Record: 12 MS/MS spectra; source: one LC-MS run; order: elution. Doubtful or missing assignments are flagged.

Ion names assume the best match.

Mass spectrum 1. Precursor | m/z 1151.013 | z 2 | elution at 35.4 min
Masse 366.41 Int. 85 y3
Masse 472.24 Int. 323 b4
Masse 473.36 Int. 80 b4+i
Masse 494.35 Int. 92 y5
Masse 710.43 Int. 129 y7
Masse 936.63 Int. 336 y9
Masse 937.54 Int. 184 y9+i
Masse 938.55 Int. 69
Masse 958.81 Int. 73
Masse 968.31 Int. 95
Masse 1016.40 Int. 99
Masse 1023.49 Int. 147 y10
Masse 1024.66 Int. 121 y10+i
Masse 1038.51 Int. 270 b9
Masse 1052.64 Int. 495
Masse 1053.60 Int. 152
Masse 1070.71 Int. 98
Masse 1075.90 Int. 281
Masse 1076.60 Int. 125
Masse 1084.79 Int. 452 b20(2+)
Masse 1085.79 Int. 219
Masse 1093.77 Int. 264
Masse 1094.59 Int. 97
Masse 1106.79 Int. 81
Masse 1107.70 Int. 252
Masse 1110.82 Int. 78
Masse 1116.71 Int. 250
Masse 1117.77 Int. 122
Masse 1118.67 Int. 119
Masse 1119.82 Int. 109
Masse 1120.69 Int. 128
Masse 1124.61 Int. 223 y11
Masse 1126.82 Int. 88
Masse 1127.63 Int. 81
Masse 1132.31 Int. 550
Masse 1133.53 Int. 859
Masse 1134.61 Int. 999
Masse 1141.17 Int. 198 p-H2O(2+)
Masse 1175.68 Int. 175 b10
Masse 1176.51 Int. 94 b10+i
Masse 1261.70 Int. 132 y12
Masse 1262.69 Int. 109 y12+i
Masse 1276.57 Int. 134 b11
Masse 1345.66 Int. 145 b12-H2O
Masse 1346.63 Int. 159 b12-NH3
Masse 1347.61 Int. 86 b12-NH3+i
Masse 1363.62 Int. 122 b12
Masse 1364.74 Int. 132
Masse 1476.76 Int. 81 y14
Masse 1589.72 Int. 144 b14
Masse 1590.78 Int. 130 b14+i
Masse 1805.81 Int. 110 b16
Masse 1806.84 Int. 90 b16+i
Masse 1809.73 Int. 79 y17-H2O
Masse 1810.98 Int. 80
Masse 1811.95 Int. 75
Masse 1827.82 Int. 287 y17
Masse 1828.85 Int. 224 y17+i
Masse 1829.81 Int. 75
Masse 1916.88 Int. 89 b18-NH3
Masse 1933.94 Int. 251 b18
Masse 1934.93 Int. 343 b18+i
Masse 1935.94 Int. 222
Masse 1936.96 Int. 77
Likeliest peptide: RAEDSYTSQHTSPESEGAPHL picked at isotope +2 (prob. 99%)

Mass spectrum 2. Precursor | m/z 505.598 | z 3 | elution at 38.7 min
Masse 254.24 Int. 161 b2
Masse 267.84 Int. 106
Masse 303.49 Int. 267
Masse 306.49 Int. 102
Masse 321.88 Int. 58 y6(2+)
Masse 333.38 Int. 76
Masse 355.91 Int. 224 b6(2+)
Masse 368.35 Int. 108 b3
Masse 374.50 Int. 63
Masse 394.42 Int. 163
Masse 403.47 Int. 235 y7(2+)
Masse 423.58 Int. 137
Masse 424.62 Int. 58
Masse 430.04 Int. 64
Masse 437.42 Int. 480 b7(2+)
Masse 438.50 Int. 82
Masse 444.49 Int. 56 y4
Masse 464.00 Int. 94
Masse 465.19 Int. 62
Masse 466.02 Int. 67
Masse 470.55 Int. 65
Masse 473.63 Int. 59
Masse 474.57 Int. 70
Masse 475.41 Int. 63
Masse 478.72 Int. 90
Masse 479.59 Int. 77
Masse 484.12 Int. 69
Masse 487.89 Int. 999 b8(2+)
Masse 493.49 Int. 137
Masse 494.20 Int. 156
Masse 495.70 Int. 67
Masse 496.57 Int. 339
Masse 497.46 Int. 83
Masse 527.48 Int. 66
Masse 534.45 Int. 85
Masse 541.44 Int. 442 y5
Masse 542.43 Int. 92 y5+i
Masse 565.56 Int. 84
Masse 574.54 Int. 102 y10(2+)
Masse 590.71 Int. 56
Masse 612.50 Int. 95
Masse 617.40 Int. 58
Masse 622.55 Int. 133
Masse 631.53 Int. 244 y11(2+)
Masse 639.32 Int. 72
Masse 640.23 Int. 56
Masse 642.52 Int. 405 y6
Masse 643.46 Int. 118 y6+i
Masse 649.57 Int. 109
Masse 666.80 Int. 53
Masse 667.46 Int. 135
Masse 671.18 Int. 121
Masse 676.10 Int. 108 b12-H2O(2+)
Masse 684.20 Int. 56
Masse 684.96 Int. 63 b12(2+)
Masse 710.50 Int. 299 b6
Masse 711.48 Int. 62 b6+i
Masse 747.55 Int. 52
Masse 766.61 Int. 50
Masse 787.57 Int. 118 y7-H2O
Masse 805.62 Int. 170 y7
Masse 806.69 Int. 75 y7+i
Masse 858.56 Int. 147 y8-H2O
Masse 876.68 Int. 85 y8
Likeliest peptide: RPNPC[Propionamide]AYTPPSLK (prob. 90%)

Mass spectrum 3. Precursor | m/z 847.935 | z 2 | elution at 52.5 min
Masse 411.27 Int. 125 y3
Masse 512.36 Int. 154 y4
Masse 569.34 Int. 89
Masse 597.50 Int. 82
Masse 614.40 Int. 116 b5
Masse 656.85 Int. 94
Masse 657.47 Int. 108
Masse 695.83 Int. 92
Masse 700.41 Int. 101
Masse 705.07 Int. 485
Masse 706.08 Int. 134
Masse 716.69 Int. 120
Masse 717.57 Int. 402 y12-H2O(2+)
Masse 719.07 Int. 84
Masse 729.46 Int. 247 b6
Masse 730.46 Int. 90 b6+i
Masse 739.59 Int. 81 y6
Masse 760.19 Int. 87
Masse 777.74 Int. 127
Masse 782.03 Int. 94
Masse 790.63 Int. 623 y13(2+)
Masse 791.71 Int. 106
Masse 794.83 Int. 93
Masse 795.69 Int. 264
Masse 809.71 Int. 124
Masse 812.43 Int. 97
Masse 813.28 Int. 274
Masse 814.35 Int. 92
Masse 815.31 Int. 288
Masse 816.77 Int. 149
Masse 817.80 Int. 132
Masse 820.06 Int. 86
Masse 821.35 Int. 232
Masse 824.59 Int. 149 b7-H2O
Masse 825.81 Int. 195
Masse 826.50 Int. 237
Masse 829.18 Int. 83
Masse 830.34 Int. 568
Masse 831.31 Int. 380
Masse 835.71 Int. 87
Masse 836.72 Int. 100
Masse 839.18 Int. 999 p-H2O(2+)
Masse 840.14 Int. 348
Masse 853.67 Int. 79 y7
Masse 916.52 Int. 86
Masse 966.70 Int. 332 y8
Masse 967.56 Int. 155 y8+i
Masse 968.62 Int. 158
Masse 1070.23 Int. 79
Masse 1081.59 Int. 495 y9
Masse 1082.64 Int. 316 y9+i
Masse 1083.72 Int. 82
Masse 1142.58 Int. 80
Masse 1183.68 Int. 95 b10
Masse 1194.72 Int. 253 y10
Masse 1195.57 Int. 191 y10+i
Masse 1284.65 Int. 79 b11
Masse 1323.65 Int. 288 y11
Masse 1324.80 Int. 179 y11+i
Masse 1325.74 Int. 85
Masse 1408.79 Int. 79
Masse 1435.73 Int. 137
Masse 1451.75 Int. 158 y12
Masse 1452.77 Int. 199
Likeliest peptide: N[Deamidated]KQELDINNITTYK (prob. 60%) or NKQ[Deamidated]ELDINNITTYK (prob. 35%)
The doubt is over which residue is modified.

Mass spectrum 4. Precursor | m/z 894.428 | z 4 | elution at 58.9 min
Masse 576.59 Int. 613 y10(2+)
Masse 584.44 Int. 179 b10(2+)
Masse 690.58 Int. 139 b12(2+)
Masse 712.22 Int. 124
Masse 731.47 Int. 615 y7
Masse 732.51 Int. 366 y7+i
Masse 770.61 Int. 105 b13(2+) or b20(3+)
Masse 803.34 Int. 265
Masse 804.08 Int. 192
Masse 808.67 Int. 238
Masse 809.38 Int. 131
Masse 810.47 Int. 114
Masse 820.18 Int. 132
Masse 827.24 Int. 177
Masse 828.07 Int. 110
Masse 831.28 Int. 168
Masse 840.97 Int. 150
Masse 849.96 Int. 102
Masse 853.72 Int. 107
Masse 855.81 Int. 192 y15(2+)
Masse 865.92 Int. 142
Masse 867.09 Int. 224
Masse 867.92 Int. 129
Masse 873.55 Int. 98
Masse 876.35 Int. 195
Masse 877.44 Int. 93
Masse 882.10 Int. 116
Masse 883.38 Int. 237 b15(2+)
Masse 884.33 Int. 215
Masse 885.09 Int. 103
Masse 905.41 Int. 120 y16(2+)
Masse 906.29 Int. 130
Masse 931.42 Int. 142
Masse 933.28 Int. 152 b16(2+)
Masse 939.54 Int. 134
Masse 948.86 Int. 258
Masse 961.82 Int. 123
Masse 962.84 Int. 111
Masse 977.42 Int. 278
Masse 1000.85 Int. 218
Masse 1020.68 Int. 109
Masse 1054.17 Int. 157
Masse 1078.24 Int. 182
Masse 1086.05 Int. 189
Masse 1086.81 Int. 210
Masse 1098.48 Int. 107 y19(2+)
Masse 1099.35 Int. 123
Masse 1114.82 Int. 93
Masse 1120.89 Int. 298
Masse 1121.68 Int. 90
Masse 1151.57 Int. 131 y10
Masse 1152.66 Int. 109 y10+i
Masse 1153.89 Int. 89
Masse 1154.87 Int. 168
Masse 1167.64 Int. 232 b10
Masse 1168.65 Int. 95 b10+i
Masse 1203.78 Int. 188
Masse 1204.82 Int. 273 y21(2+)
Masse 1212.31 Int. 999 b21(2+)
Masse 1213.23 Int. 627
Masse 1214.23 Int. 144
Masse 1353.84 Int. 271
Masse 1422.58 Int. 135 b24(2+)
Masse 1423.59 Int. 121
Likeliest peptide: LTEAC[Carbamidomethyl]AHLRDPDC[Carbamidomethyl]LLVATDR[Deamidated]DPWHPLSDGSR (prob. 85%) or none of these (prob. 15%)

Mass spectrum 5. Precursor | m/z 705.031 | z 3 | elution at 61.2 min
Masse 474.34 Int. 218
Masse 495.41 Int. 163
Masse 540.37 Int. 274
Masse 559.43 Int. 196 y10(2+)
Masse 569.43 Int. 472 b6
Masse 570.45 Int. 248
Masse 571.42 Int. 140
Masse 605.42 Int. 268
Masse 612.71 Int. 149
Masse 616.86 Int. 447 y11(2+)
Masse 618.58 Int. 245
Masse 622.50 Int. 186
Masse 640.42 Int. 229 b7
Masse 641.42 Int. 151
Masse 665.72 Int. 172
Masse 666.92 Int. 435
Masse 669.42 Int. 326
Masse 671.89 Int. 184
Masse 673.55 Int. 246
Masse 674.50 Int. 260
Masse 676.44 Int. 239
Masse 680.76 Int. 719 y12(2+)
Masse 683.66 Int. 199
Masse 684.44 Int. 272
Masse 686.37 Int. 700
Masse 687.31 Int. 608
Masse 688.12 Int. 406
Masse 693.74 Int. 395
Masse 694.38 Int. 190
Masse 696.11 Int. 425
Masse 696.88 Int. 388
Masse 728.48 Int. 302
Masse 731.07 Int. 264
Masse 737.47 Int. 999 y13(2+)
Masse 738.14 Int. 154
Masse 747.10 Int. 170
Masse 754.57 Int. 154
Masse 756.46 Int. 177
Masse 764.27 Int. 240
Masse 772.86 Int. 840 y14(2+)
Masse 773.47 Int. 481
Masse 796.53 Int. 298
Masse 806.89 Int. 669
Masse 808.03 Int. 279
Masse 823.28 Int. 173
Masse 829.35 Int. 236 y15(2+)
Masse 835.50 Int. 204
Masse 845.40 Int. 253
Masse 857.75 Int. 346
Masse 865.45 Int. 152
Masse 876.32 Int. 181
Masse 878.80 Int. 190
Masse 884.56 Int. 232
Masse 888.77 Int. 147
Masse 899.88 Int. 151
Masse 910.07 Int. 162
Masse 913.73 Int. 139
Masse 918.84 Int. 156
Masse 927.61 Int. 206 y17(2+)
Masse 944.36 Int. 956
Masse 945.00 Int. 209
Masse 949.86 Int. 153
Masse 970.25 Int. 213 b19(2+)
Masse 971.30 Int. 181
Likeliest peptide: TASPVIALQN[Deamidated]GLSEDEALQR (prob. 90%)

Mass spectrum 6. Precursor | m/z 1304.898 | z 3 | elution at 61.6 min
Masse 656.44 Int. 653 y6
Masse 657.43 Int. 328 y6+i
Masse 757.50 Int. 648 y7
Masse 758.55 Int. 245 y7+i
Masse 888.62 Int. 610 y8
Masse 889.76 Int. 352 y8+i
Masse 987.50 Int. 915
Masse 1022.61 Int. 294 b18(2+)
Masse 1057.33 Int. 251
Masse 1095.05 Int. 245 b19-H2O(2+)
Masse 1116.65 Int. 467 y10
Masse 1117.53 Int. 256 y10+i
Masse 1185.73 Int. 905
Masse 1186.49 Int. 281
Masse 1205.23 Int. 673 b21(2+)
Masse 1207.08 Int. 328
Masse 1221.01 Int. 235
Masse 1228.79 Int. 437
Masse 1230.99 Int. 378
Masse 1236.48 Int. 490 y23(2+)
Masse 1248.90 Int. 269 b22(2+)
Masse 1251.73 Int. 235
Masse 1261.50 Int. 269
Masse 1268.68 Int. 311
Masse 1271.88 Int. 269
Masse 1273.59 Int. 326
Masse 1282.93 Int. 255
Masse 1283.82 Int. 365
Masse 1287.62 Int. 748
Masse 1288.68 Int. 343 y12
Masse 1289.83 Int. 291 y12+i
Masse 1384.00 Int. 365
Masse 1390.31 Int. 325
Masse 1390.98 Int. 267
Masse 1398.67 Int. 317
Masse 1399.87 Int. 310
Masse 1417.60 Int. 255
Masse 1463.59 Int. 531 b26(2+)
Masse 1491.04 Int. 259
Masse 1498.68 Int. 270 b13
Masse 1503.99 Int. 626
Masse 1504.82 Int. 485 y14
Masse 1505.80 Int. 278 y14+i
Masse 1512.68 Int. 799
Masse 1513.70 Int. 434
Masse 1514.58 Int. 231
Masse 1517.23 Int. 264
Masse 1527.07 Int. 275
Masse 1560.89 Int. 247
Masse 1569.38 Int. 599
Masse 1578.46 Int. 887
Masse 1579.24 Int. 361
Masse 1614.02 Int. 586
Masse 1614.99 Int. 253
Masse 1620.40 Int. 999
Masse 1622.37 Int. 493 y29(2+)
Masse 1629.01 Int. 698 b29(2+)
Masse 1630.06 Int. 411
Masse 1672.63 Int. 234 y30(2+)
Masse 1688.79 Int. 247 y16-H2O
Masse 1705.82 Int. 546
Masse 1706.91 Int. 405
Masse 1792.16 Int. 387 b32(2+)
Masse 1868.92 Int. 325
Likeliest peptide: IDEPNTPYHNM[Oxidation]IGDDEDAYSDSEGN[Deamidated]EVMTPDILAK (prob. 50%) or IDEPNTPYHN[Deamidated]M[Oxidation]IGDDEDAYSDSEGNEVMTPDILAK (prob. 15%) or none of these (prob. 35%)
The doubt is over which residue is modified.

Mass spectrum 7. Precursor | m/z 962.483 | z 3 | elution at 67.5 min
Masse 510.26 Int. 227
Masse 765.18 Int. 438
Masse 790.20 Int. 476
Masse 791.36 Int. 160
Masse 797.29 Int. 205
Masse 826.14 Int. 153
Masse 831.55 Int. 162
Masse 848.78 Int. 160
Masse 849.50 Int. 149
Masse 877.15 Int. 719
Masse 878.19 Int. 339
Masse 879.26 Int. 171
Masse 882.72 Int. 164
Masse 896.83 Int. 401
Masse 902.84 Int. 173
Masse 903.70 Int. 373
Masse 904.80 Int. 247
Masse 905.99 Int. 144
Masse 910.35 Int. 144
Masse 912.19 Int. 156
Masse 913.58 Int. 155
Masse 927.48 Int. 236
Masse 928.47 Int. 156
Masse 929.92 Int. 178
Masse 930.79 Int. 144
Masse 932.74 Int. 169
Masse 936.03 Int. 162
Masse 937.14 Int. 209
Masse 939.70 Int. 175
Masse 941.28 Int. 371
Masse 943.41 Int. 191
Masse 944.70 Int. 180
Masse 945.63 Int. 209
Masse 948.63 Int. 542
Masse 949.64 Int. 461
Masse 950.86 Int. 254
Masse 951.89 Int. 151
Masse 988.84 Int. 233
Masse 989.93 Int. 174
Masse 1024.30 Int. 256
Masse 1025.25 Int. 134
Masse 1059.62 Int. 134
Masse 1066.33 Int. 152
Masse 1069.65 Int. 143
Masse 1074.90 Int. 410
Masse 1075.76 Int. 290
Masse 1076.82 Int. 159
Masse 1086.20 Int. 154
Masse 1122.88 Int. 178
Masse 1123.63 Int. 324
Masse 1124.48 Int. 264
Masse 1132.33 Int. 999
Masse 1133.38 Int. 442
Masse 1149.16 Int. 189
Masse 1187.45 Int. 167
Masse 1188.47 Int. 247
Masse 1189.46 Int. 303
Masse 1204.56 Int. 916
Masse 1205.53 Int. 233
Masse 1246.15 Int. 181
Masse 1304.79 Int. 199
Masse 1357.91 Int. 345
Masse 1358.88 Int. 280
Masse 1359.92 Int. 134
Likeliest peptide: none found

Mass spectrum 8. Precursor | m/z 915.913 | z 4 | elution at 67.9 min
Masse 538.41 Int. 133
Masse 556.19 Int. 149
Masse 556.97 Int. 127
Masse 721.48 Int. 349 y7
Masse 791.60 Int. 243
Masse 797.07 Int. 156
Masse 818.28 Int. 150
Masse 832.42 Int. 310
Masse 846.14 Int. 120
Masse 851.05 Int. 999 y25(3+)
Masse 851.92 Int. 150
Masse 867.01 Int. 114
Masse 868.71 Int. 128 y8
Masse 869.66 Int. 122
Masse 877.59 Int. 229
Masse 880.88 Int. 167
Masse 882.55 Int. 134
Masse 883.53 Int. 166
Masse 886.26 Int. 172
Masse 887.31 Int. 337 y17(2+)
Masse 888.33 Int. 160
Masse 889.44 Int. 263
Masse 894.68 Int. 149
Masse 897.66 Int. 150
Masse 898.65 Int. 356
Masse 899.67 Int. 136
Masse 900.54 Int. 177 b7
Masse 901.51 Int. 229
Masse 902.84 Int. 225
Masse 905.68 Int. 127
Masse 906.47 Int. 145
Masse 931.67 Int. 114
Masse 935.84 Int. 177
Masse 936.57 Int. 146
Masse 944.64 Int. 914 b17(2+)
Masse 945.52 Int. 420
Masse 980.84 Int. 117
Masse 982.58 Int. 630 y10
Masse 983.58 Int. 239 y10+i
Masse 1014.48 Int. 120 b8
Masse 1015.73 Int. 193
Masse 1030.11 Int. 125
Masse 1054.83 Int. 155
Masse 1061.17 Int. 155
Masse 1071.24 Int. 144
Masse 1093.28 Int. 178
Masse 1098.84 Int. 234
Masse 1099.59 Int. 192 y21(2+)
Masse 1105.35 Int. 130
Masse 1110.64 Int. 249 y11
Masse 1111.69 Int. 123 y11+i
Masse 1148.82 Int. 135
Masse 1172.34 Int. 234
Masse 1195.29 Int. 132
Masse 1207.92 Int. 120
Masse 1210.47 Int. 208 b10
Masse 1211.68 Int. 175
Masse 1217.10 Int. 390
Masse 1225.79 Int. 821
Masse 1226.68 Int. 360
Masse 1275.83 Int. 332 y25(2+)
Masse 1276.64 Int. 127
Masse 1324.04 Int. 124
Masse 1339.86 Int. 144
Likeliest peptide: C[Carbamidomethyl]WSSDTYNPVPGVMHGVPSSN[Deamidated]NYQGGFGTTLMAK (prob. 25%) or C[Carbamidomethyl]WSSDTYNPVPGVMHGVPSSNNYQGGFGTTLMAK picked at isotope +1 (prob. 20%) or C[Carbamidomethyl]WSSDTYNPVPGVMHGVPSSNN[Deamidated]YQGGFGTTLMAK (prob. 20%) or C[Carbamidomethyl]WSSDTYNPVPGVMHGVPSSNNYQ[Deamidated]GGFGTTLMAK (prob. 10%) or none of these (prob. 25%)

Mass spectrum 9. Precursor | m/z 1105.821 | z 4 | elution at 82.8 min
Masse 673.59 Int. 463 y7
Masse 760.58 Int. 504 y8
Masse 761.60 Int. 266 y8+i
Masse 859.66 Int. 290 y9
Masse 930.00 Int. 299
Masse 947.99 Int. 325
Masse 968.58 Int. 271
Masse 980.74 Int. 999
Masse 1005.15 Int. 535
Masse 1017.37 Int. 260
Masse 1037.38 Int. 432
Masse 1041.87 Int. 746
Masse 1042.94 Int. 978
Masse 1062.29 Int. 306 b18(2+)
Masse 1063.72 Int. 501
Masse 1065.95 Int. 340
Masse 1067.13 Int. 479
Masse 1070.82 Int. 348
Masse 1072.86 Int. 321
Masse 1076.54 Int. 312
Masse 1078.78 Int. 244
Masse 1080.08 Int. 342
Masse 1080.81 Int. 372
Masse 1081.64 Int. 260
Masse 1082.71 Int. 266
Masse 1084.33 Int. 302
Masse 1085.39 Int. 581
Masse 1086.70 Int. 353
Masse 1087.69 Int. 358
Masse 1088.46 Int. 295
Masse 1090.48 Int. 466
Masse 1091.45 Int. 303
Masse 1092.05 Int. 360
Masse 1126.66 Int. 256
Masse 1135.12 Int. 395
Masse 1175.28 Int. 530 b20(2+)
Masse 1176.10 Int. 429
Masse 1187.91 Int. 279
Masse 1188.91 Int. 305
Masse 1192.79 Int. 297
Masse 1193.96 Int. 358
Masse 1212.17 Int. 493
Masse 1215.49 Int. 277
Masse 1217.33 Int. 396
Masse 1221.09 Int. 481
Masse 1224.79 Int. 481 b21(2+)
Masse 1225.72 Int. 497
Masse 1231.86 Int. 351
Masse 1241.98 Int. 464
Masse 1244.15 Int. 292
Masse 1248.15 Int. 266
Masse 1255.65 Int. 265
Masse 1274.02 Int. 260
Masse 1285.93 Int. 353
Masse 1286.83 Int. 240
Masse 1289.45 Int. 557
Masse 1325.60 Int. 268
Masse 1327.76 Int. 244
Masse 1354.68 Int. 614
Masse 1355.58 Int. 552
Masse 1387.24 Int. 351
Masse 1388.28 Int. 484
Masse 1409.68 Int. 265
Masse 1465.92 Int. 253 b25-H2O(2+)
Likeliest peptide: ELQLANSHFIEEQQAQQQLIVEQQDEQLELVSGSIGVLK picked at isotope +1 (prob. 25%) or ELQLAN[Deamidated]SHFIEEQQAQQQLIVEQQDEQLELVSGSIGVLK (prob. 5%) or none of these (prob. 70%)

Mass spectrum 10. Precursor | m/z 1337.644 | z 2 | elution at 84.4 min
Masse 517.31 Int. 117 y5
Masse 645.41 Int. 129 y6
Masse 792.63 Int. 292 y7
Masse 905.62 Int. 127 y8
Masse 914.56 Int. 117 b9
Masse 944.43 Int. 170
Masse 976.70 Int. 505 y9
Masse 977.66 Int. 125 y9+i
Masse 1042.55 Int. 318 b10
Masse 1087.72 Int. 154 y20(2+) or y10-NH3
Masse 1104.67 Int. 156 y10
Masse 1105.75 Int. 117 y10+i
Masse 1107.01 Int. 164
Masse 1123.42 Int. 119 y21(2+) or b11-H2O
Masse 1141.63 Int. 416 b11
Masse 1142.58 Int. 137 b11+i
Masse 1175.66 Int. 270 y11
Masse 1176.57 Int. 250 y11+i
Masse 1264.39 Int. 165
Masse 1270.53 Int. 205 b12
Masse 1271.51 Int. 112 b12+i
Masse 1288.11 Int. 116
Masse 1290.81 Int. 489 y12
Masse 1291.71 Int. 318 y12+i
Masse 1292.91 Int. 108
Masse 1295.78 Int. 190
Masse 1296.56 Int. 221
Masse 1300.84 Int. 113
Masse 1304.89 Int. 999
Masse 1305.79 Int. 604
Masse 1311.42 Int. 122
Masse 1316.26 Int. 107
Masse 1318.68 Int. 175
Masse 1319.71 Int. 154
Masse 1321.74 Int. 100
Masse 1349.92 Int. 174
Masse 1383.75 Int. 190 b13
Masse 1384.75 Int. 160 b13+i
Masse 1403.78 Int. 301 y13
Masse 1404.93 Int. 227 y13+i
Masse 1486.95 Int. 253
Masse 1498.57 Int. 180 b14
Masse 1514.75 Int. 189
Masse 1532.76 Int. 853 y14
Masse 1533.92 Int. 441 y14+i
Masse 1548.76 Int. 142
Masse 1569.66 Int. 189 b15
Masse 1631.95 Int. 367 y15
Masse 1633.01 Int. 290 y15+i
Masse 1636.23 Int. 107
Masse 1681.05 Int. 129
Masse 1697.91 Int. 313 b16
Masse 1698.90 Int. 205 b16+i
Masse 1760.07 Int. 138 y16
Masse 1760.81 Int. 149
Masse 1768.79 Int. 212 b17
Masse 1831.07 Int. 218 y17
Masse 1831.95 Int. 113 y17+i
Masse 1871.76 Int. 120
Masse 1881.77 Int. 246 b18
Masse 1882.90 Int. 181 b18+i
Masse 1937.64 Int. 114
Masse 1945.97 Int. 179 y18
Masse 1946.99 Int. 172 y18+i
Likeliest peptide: DPDTAIDDAQVELDAQALFQAGELK picked at isotope +1 (prob. 90%)

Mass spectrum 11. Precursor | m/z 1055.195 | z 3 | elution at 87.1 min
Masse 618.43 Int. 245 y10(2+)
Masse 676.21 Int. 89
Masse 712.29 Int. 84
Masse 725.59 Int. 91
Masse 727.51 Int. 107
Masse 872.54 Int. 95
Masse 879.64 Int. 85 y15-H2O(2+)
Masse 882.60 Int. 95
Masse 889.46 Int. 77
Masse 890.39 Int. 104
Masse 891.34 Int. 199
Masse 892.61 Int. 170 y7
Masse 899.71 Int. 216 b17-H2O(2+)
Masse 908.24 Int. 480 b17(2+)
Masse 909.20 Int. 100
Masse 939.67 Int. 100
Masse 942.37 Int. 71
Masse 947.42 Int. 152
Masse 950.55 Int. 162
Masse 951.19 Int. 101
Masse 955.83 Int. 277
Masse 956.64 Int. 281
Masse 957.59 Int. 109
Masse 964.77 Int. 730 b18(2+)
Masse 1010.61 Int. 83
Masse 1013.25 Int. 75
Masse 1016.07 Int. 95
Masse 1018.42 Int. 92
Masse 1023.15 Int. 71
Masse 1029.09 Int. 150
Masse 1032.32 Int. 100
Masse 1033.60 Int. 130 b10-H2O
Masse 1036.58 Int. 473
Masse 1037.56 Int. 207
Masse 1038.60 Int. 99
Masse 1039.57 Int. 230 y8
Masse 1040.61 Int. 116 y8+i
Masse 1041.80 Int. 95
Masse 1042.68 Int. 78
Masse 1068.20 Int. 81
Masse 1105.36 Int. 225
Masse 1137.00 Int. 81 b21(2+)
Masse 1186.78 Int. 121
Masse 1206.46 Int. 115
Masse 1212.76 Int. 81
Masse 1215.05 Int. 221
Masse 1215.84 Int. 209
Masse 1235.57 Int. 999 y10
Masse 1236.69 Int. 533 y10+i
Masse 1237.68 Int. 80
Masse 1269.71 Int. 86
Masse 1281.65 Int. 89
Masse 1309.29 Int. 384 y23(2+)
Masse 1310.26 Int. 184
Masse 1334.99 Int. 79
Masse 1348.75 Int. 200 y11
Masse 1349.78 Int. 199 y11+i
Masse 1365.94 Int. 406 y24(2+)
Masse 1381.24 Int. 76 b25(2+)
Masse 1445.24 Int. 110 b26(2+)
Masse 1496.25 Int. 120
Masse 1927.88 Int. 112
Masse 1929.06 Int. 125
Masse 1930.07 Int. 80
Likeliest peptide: FDGILGMGYPHISVN[Deamidated]NVLPVFDNLM[Oxidation]QQK (prob. 30%) or FDGILGMGYPHISVNNVLPVFDNLM[Oxidation]QQK picked at isotope +1 (prob. 20%) or FDGILGMGYPHISVNN[Deamidated]VLPVFDNLM[Oxidation]QQK (prob. 20%) or none of these (prob. 30%)

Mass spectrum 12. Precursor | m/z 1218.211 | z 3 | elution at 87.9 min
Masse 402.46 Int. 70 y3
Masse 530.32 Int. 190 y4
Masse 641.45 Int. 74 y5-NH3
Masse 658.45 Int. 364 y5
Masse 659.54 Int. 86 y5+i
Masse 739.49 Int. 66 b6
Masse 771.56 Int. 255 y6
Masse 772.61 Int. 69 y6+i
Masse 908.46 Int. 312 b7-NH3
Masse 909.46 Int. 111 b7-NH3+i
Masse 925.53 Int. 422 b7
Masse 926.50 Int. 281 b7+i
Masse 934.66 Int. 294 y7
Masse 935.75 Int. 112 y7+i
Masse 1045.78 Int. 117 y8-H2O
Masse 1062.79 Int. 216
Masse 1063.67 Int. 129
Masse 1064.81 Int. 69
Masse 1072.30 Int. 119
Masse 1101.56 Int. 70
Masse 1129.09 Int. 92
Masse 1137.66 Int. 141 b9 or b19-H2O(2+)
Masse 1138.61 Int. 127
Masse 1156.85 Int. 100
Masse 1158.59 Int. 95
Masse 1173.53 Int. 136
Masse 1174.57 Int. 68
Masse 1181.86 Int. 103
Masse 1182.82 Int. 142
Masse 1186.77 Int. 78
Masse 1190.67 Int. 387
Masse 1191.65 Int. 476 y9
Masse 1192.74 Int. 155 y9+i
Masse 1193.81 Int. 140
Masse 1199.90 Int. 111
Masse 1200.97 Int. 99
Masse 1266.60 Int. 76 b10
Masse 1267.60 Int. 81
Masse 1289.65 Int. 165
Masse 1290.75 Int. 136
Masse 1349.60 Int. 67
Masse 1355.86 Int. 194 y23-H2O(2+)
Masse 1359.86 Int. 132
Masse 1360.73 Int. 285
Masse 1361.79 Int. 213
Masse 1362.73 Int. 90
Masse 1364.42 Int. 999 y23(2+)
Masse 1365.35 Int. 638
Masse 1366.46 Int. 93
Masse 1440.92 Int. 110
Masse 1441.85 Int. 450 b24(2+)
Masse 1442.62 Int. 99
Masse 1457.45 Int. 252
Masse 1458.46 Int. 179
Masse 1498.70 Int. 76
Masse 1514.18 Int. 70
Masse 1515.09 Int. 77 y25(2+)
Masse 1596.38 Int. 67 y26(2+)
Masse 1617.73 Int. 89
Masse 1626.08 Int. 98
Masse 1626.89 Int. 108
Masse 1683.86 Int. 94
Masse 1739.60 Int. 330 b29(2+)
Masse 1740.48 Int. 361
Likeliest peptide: AQDFYNWPDESFDEMDSTLAVQQ[Deamidated]YIQQNIR (prob. 30%) or AQDFYNWPDESFDEMDSTLAVQ[Deamidated]QYIQQNIR (prob. 30%) or AQDFYN[Deamidated]WPDESFDEMDSTLAVQQYIQQNIR (prob. 15%) or AQ[Deamidated]DFYNWPDESFDEMDSTLAVQQYIQQNIR (prob. 10%) or none of these (prob. 15%)
The doubt is over which residue is modified.

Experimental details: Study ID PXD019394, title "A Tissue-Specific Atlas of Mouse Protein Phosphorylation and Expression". The sample material stems from Mus musculus. Conditions of this sample: run type: fraction series; material: brain; extract: whole proteome, in-gel tryptic digest; fraction: 10. Cleavage enzyme: trypsin. The peptide ions were fragmented by CID; the mass spectrometer was LTQ Orbitrap. Low-resolution MS/MS; allow 0.5 m/z on fragment masses.